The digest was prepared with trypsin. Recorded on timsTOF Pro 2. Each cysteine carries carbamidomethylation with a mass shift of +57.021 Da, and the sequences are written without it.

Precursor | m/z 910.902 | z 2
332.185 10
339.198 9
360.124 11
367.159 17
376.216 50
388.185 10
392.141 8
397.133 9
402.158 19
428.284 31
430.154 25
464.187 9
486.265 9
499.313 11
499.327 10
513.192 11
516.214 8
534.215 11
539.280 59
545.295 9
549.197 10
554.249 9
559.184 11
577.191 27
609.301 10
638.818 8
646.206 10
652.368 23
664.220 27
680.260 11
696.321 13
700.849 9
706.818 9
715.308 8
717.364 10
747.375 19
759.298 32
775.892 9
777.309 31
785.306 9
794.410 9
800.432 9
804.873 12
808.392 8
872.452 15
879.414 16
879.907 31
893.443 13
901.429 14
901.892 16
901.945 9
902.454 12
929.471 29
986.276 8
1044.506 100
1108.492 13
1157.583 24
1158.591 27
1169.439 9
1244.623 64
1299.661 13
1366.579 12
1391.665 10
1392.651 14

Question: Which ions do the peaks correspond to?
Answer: 376.216 y(4), 539.280 y(5) +Y, 652.368 y(6) +I, 872.452 y(8) +GY, 929.471 y(9) +G, 1044.506 y(10) +D, 1157.583 y(11) +L, 1244.623 y(12) +S, 1391.665 y(13) +M[Oxidation], 696.321 y(13) 2+, 430.154 b(5), 577.191 b(6) +M[Oxidation], 664.220 b(7) +S, 777.309 b(8) +L, 1169.439 b(12), 513.192 b(6)-CH4SO, 559.184 b(6)-H2O, 646.206 b(7)-H2O, 759.298 b(8)-H2O, 549.197 a(6), 901.892 precursor-H2O 2+, 1158.591 y(11) M+1

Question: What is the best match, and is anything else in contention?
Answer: GDADAM[Oxidation]SLDGGYIYTAGK (prob. 99%)

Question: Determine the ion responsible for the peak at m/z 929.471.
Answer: m/z 929.471 represents y(9), namely the last 9 residues (GGYIYTAGK), charge 1+.